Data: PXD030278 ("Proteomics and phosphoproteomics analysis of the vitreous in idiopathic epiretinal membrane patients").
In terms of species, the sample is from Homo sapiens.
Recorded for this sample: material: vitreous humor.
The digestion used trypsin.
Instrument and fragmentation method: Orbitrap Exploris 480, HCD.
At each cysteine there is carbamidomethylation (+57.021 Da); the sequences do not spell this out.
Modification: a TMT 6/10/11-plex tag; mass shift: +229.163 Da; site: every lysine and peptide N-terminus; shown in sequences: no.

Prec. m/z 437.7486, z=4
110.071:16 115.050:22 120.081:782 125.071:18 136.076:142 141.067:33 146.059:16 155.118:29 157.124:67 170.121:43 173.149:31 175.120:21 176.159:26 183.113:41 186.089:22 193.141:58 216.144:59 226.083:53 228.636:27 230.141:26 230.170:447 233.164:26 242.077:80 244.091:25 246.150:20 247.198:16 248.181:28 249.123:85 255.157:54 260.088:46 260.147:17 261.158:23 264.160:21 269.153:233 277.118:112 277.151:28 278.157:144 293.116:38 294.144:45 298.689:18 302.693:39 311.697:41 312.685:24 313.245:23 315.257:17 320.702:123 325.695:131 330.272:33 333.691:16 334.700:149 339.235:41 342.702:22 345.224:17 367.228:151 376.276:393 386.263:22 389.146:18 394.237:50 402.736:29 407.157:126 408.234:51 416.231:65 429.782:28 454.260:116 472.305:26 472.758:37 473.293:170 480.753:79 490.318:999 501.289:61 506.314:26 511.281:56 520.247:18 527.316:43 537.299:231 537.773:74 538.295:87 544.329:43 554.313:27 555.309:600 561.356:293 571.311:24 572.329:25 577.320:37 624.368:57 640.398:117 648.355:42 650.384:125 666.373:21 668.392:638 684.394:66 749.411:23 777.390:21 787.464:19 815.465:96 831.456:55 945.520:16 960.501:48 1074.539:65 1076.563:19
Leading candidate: not identified